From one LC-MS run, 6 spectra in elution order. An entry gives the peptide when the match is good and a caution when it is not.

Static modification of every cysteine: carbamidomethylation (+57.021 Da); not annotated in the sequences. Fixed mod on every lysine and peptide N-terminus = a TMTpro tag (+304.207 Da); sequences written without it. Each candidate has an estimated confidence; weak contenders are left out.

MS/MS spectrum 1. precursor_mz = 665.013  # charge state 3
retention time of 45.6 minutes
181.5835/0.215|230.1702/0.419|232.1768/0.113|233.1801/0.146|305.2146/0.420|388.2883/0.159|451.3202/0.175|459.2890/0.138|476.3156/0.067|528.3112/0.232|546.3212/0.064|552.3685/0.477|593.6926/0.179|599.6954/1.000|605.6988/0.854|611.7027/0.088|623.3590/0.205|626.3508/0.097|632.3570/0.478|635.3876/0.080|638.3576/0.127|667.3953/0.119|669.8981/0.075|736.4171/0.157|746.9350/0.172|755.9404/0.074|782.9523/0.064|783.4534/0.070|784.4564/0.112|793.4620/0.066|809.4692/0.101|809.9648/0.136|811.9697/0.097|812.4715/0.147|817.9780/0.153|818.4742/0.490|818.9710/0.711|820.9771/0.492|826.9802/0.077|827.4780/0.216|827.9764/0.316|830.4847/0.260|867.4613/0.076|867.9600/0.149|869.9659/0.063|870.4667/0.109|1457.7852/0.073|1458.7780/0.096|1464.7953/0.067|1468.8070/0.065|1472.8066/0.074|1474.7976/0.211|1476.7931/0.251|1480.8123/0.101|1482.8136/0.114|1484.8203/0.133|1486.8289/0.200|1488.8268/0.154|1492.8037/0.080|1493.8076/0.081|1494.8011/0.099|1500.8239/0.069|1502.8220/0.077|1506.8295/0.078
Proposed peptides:
  PGS[Phospho]TKS[Phospho]DTK: 0.85
  PGS[Phospho]T[Phospho]KSDTK: 0.05
The doubt is over which residue is modified.
Elemental formula: C61[13C]21H142N14[15N]6O31P2
Neutral mass: 1992.017 Da
Fragment matches for the first candidate: y1 +K 451.3202 | y2 +T 552.3685 | y3 +D 667.3953 | b2 +PG 459.2890 | y4-H3PO4 736.4171 | y6-H3PO4++ 635.3876 | y8-H3PO4 1493.8076 | b3-H3PO4 528.3112 | precursor-H3PO4+++ 632.3570 | tag ion 305.2146 | y8-H3PO4 isotope 1494.8011

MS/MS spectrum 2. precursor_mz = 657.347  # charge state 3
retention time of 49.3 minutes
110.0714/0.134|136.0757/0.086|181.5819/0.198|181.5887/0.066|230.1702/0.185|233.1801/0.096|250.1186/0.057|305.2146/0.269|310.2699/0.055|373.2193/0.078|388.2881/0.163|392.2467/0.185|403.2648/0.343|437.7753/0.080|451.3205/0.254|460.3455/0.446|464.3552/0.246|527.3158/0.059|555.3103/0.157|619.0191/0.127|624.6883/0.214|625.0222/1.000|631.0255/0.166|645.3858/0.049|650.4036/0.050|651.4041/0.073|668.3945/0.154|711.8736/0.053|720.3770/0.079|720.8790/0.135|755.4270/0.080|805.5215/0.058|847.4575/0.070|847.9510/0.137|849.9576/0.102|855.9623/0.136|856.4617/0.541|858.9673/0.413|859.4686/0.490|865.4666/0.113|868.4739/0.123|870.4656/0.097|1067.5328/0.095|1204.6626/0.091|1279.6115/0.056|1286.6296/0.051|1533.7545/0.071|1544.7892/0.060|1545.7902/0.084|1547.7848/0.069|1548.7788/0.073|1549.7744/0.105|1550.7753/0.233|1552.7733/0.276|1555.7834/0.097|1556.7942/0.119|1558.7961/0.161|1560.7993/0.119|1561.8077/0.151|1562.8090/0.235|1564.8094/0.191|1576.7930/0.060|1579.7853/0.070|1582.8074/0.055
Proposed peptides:
  SYLSNES[Phospho]PTRK: 0.99
Elemental formula: C70[13C]14H139N18[15N]4O29P
Neutral mass: 1969.019 Da
Fragment matches: y1 +K 451.3205 | y4 +PTR 805.5215 | y4++ 403.2648 | b1 +S 392.2467 | b2 +Y 555.3103 | b3 +L 668.3945 | b4 +S 755.4270 | y5-H3PO4++ 437.7753 | y8-H3PO4 1204.6626 | b7-H3PO4 1067.5328 | a2 527.3158 | precursor-H3PO4+++ 624.6883 | Imm-Y 136.0757 | tag ion 305.2146

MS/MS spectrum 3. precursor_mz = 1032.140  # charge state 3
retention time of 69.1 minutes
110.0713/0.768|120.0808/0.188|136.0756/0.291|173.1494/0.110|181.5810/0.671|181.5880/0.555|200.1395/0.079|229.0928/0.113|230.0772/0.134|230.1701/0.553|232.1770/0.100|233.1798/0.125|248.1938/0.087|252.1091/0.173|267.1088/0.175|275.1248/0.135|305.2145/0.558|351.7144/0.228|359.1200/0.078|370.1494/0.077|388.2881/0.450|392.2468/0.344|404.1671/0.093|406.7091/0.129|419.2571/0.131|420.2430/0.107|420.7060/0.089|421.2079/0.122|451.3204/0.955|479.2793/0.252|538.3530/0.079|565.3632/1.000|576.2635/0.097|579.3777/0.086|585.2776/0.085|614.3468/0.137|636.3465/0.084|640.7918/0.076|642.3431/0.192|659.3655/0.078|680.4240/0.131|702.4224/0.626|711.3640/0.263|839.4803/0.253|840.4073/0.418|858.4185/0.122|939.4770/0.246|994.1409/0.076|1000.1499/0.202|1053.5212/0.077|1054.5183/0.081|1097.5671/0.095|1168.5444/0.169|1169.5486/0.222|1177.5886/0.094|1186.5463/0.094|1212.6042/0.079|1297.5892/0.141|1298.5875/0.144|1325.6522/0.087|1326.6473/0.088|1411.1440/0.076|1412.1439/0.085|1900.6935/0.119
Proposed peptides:
  SSYS[Phospho]EVNDEFNINNEEHHNK: 0.99
Elemental formula: C116[13C]14H195N32[15N]4O49P
Neutral mass: 3093.398 Da
Fragment matches: y1 +K 451.3204 | y2 +N 565.3632 | y3 +H 702.4224 | y3++ 351.7144 | y4 +H 839.4803 | y4++ 420.2430 | y6 +EE 1097.5671 | y8 +NN 1325.6522 | b1 +S 392.2468 | b2 +S 479.2793 | b3 +Y 642.3431 | b4-H3PO4 711.3640 | b5-H3PO4 840.4073 | b6-H3PO4 939.4770 | b7-H3PO4 1053.5212 | b8-H3PO4 1168.5444 | b9-H3PO4 1297.5892 | a3 614.3468 | int. NN 229.0928 | int. ND 230.0772 | int. HN 252.1091 | int. EH 267.1088 | int. HH 275.1248 | int. NDE 359.1200 | int. EHH 404.1671 | Imm-H 110.0713 | Imm-F 120.0808 | Imm-Y 136.0756 | tag ion 305.2145 | b7-H3PO4 isotope 1054.5183 | b8-H3PO4 isotope 1169.5486 | b9-H3PO4 isotope 1298.5875 | y8 isotope 1326.6473

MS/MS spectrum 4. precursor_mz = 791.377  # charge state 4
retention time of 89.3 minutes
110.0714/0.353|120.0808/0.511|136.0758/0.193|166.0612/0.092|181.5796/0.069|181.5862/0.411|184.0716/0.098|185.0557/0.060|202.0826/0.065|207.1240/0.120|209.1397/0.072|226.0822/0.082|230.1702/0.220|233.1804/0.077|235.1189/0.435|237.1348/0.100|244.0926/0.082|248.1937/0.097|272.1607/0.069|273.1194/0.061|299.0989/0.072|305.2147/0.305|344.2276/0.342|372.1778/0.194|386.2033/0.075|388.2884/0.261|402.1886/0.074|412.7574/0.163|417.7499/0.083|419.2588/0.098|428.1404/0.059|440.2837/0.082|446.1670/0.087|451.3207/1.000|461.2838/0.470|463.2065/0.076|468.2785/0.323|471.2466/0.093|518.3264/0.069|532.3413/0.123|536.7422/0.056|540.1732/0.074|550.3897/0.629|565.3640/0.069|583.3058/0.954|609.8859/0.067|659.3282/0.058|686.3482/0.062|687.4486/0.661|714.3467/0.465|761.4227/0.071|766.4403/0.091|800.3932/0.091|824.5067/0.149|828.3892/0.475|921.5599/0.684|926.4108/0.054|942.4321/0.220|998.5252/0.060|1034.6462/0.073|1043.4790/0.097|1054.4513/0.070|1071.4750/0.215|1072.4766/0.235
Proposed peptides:
  YDMNNEFS[Phospho]NDENSALIPHHVK: 0.60
  YDMNNEFSNDENS[Phospho]ALIPHHVK: 0.35
The doubt is over which residue is modified.
Neutral mass: 3161.479 Da
Fragment matches for the first candidate: y1 +K 451.3207 | y2 +V 550.3897 | y3 +H 687.4486 | y3++ 344.2276 | y4 +H 824.5067 | y4++ 412.7574 | y5 +P 921.5599 | y5++ 461.2838 | y6 +I 1034.6462 | y8++ +AL 609.8859 | b1 +Y 468.2785 | b2 +D 583.3058 | b3 +M 714.3467 | b4 +N 828.3892 | b5 +N 942.4321 | b6 +E 1071.4750 | b6-NH3 1054.4513 | a1 440.2837 | a3 686.3482 | a4 800.3932 | a6 1043.4790 | int. NS-H2O 184.0716 | int. NS 202.0826 | int. PH-CO 207.1240 | int. HV-CO 209.1397 | int. NE-H2O 226.0822 | int. PH 235.1189 | int. HV 237.1348 | int. NE 244.0926 | int. SAL 272.1607 | int. NSA 273.1194 | int. PHH 372.1778 | int. NSAL 386.2033 | int. PHHV 471.2466 | Imm-H 110.0714 | Imm-F 120.0808 | Imm-Y 136.0758 | tag ion 305.2147 | b6 isotope 1072.4766

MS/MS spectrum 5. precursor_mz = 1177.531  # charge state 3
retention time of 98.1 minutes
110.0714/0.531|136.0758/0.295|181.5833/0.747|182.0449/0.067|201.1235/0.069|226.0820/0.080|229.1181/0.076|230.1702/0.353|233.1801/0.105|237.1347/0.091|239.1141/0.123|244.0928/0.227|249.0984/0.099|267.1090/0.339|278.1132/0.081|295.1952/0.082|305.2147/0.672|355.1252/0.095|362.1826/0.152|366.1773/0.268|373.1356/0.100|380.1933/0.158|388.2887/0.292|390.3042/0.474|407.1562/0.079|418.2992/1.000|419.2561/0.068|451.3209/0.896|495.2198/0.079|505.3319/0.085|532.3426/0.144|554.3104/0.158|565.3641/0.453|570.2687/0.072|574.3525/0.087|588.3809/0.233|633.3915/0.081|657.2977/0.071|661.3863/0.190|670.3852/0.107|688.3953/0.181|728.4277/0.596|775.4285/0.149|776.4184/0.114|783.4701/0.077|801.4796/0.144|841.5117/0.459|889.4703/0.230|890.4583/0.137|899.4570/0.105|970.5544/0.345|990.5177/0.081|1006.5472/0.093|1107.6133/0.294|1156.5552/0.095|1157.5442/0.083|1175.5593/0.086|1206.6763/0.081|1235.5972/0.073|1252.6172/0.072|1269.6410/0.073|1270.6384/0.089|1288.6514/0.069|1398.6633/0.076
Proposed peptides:
  INENNTS[Phospho]DIES[Phospho]DNGEVEVHEIYNK: 0.90
  INENNT[Phospho]S[Phospho]DIESDNGEVEVHEIYNK: 0.05
The doubt is over which residue is modified.
Elemental formula: C130[13C]14H228N34[15N]4O60P2
Neutral mass: 3529.571 Da
Fragment matches for the first candidate: y1 +K 451.3209 | y2 +N 565.3641 | y3 +Y 728.4277 | y4 +I 841.5117 | y5 +E 970.5544 | y6 +H 1107.6133 | y6++ 554.3104 | y7 +V 1206.6763 | b1 +I 418.2992 | b2 +N 532.3426 | b3 +E 661.3863 | b4 +N 775.4285 | b5 +N 889.4703 | b6 +T 990.5177 | a1 390.3042 | a3 633.3915 | int. DI-CO 201.1235 | int. NE-H2O 226.0820 | int. DI 229.1181 | int. VH 237.1347 | int. HE-CO 239.1141 | int. NE 244.0928 | int. HE-H2O 249.0984 | int. HE 267.1090 | int. YN 278.1132 | int. HEI-H2O 362.1826 | int. EVH 366.1773 | int. HEI 380.1933 | int. EVHE 495.2198 | Imm-H 110.0714 | Imm-Y 136.0758 | tag ion 305.2147

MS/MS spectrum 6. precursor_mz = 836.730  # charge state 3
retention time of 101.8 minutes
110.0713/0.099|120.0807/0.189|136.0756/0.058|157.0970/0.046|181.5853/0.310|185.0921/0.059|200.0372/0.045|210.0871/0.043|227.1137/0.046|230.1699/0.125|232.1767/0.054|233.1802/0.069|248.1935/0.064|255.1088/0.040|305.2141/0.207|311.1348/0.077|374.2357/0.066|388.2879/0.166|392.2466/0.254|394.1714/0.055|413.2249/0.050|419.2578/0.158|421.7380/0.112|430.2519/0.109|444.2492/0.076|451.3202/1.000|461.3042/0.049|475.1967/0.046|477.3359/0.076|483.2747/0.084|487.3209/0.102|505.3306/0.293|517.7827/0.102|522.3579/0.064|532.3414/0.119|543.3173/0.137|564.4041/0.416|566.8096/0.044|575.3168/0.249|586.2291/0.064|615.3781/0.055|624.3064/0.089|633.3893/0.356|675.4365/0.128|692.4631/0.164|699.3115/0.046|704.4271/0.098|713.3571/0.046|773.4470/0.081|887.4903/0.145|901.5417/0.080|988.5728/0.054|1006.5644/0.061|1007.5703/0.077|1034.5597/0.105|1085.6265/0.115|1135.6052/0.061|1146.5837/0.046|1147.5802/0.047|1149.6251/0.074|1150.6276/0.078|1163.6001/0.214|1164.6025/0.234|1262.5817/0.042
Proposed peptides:
  SIQAS[Phospho]NFEPSGS[Phospho]M[Oxidation]QLK: 0.65
  SIQAS[Phospho]NFEPS[Phospho]GSM[Oxidation]QLK: 0.30
The doubt is over which residue is modified.
Neutral mass: 2507.168 Da
Fragment matches for the first candidate: y1 +K 451.3202 | y2 +L 564.4041 | y3 +Q 692.4631 | y8++ 624.3064 | b1 +S 392.2466 | b2 +I 505.3306 | b3 +Q 633.3893 | b4 +A 704.4271 | y3-NH3 675.4365 | y6-H3PO4++ 483.2747 | y8-H3PO4 1149.6251 | y8-H3PO4++ 575.3168 | b2-H2O 487.3209 | b3-H2O 615.3781 | b5-H3PO4 773.4470 | b6-H3PO4 887.4903 | b7-H3PO4 1034.5597 | b8-H3PO4 1163.6001 | a2 477.3359 | int. PS-CO 157.0970 | int. PS 185.0921 | Imm-F 120.0807 | tag ion 305.2141 | y8-H3PO4 isotope 1150.6276 | b8-H3PO4 isotope 1164.6025

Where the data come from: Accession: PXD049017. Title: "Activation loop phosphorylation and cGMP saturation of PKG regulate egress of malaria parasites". Species: Plasmodium falciparum 3D7. Sample conditions: strain: 3D7; material: schizonts; treatment: compound 2 for 2 h then washout for 15 min; extract: phosphopeptides (SMOAC TiO2 and Fe-NTA), high pH reversed-phase fraction; tmt mix: PKG-GFP control, pkg T695A and pkg T695E lines (rapamycin treated), 3 biological x 2 technical replicates; fraction: 4. Protease: trypsin. Spectra from Orbitrap Eclipse, fragmentation method HCD.